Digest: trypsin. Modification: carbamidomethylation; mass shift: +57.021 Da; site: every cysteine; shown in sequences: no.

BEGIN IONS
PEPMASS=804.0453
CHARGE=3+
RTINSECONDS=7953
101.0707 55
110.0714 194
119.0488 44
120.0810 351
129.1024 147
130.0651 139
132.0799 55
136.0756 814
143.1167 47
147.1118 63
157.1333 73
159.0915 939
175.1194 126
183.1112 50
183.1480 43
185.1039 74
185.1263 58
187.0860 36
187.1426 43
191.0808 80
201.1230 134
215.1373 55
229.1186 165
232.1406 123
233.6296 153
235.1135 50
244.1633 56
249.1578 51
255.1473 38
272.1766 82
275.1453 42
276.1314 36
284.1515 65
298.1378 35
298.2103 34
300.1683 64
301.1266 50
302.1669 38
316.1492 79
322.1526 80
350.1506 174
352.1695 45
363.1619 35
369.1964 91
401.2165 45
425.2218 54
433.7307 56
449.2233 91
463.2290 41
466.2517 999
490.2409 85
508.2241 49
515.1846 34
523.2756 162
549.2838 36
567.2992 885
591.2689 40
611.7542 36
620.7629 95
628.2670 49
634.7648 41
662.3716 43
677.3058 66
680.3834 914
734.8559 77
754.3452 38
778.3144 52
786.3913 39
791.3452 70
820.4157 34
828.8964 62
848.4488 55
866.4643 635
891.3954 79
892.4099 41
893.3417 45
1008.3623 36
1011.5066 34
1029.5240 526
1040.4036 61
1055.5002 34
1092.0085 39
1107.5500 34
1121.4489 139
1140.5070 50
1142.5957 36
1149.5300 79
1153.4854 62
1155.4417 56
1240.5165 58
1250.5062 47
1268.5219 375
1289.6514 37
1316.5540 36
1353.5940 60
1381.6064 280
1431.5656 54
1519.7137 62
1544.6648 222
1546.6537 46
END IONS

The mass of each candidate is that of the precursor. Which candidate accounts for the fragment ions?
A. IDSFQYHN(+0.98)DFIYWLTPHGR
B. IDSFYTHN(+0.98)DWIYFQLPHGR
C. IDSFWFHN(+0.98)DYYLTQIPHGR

Select A (IDSFQYHN(+0.98)DFIYWLTPHGR).

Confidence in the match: 98%
Peaks accounted for:
101.0707  immonium Q
110.0714  immonium H
120.0810  immonium F
136.0756  immonium Y
159.0915  immonium W
175.1194  y1
185.1039  y3++
187.1426  int LT-CO
201.1230  a2
215.1373  int LT
229.1186  b2
232.1406  y2
233.6296  y4++
272.1766  int WL-CO
275.1453  y5-H2O++
276.1314  int FQ
284.1515  y5++
298.1378  b3-H2O
300.1683  int WL
301.1266  int YH
316.1492  b3
322.1526  int YW-CO
350.1506  int YW
352.1695  y3-NH3
369.1964  y3
401.2165  int WLT
425.2218  y7-NH3++
433.7307  y7++
449.2233  y4-NH3
466.2517  y4
515.1846  int HN(+0.98)DF
549.2838  y5-H2O
567.2992  y5
591.2689  b5
634.7648  b10++
662.3716  y6-H2O
680.3834  y6
754.3452  b6
828.8964  y13++
848.4488  y7-H2O
866.4643  y7
891.3954  b7
1011.5066  y8-H2O
1029.5240  y8
1121.4489  b9
1140.5070  y18-NH3++
1142.5957  y9
1250.5062  b10-H2O
1268.5219  b10
1381.6064  b11
1519.7137  y12
1544.6648  b12